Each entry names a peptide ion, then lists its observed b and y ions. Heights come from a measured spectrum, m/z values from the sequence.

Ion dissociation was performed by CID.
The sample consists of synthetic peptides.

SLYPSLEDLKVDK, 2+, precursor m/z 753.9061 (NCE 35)
262.1397[2%] "y2",
359.2107[1%] "y6^2",
361.2082[3%] "y3",
364.1867[6%] "b3",
461.2395[1%] "b4",
480.2740[1%] "y8^2",
489.3031[2%] "y4",
523.7900[4%] "y9^2",
548.2715[1%] "b5",
572.3164[74%] "y10^2",
602.3872[8%] "y5",
623.3399[1%] "b11^2",
653.8481[100%] "y11^2",
661.3555[3%] "b6",
680.8534[1%] "b12^2",
710.3901[2%] "y12^2",
717.4141[5%] "y6",
790.3981[1%] "b7",
846.4567[10%] "y7",
905.4251[2%] "b8",
959.5408[6%] "y8",
1018.5092[2%] "b9",
1046.5729[9%] "y9",
1143.6256[84%] "y10",
1146.6041[2%] "b10",
1245.6725[4%] "b11",
1306.6890[6%] "y11",
1360.6995[4%] "b12"

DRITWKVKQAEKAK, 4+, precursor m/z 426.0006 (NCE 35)
147.1128[11%] "y1",
159.1007[14%] "y4^3",
193.1133[1%] "b3^2",
218.1499[4%] "y2",
225.4659[2%] "y6^3",
238.1474[2%] "y4^2",
243.6372[5%] "b4^2",
267.4853[2%] "b6^3",
268.1642[3%] "y7^3",
272.1353[11%] "b2",
273.6659[3%] "y5^2",
300.5081[2%] "b7^3",
301.1870[4%] "y8^3",
336.6768[8%] "b5^2",
337.6952[14%] "y6^2",
343.2064[7%] "b8^3",
346.2449[11%] "y3",
385.2194[29%] "b3",
400.7243[41%] "b6^2",
401.7427[27%] "y7^2",
405.9118[100%] "y10^3",
409.5717[44%] "b10^3",
439.5944[8%] "y11^3",
450.2585[23%] "b7^2",
451.2769[57%] "y8^2",
452.5858[16%] "b11^3",
475.2875[22%] "y4",
477.2890[10%] "y12^3",
486.2671[64%] "b4",
495.2842[17%] "b12^3",
514.3060[81%] "b8^2",
515.3244[52%] "y9^2",
518.9632[79%] "b13^3",
529.3228[24%] "y13^3",
546.3246[20%] "y5",
578.3353[9%] "b9^2",
608.3641[11%] "y10^2",
613.8538[7%] "b10^2",
672.3464[31%] "b5",
674.3832[10%] "y6",
678.3751[12%] "b11^2",
715.4299[2%] "y12^2",
742.4226[2%] "b12^2",
777.9412[1%] "b13^2",
793.4805[1%] "y13^2",
800.4413[7%] "b6",
802.4781[2%] "y7",
899.5098[7%] "b7",
901.5466[2%] "y8",
1029.6415[1%] "y9"

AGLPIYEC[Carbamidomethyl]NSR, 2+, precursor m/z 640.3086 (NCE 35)
242.1499[1%] "b3",
262.1510[1%] "y2",
333.1372[1%] "y5^2",
339.2027[1%] "b4",
376.1939[1%] "y3",
452.2867[3%] "b5",
471.2109[1%] "y7^2",
519.7373[100%] "y8^2",
536.2245[4%] "y4",
576.2793[7%] "y9^2",
604.7900[1%] "y10^2",
615.3501[3%] "b6",
665.2672[6%] "y5",
744.3926[2%] "b7",
828.3305[12%] "y6",
904.4233[1%] "b8",
941.4146[2%] "y7",
1018.4662[1%] "b9",
1038.4673[11%] "y8",
1105.4983[1%] "b10",
1151.5514[1%] "y9"

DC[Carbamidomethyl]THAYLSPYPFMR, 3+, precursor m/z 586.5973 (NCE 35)
175.1190[1%] "y1",
227.1176[1%] "y3^2",
257.5894[1%] "b4^2",
275.6440[15%] "y4^2",
276.0649[15%] "b2",
293.1079[1%] "b5^2",
306.1594[4%] "y2",
357.1756[5%] "y5^2",
374.6396[1%] "b6^2",
377.1125[1%] "b3",
405.7020[100%] "y6^2",
431.1816[11%] "b7^2",
449.2180[33%] "y7^2",
453.2278[5%] "y3",
474.6976[75%] "b8^2",
505.7600[12%] "y8^2",
514.1714[17%] "b4",
523.2240[16%] "b9^2",
550.2806[74%] "y4",
587.2917[1%] "y9^2",
604.7557[33%] "b10^2",
622.8102[2%] "y10^2",
653.2820[4%] "b11^2",
691.3397[2%] "y11^2",
713.3439[10%] "y5",
726.8163[1%] "b12^2",
741.8635[3%] "y12^2",
748.2719[7%] "b6",
810.3967[61%] "y6",
821.8789[8%] "y13^2",
861.3560[20%] "b7",
897.4287[9%] "y7",
948.3880[51%] "b8",
1010.5128[1%] "y8",
1045.4408[1%] "b9",
1208.5040[4%] "b10",
1244.6133[1%] "y10",
1381.6721[1%] "y11"

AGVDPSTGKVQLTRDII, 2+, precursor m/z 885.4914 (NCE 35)
343.1612[2%] "b4",
360.2129[1%] "y3",
407.2087[1%] "b9^2",
440.2140[1%] "b5",
479.2900[1%] "y8^2",
516.3140[2%] "y4",
520.7722[1%] "b11^2",
527.2460[1%] "b6",
543.3375[1%] "y9^2",
571.8482[1%] "y10^2",
577.3142[1%] "b12^2",
617.3617[4%] "y5",
622.3721[1%] "y11^2",
628.2937[2%] "b7",
665.8881[1%] "y12^2",
685.3151[1%] "b8",
705.8886[9%] "b14^2",
714.4145[100%] "y13^2",
730.4457[4%] "y6",
763.4021[17%] "b15^2",
771.9279[5%] "y14^2",
813.4101[2%] "b9",
819.9441[20%] "b16^2",
821.4622[2%] "y15^2",
858.5043[7%] "y7",
912.4785[2%] "b10",
957.5728[8%] "y8",
1040.5371[1%] "b11",
1085.6677[2%] "y9",
1142.6892[4%] "y10",
1153.6212[1%] "b12",
1243.7368[2%] "y11",
1254.6688[1%] "b13",
1330.7689[1%] "y12",
1410.7699[1%] "b14",
1427.8217[5%] "y13",
1525.7969[1%] "b15",
1542.8486[1%] "y14",
1638.8810[1%] "b16"

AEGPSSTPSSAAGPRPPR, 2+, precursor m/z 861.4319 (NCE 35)
258.1085[1%] "b3",
355.1612[1%] "b4",
369.2245[8%] "y3",
442.1932[1%] "b5",
529.2253[1%] "b6",
546.7991[4%] "y11^2",
597.3229[2%] "y12^2",
622.3784[1%] "y5",
630.2729[1%] "b7",
640.8389[3%] "y13^2",
679.3998[2%] "y6",
684.3549[1%] "y14^2",
732.8813[9%] "y15^2",
750.4370[1%] "y7",
761.3920[100%] "y16^2",
814.3577[1%] "b9",
821.4741[1%] "y8",
825.9133[2%] "y17^2",
901.3898[1%] "b10",
908.5061[1%] "y9",
972.4269[1%] "b11",
995.5381[1%] "y10",
1043.4640[1%] "b12",
1092.5908[5%] "y11",
1100.4855[1%] "b13",
1280.6705[1%] "y13",
1353.6393[9%] "b15",
1450.6921[1%] "b16",
1521.7769[1%] "y16",
1547.7449[1%] "b17"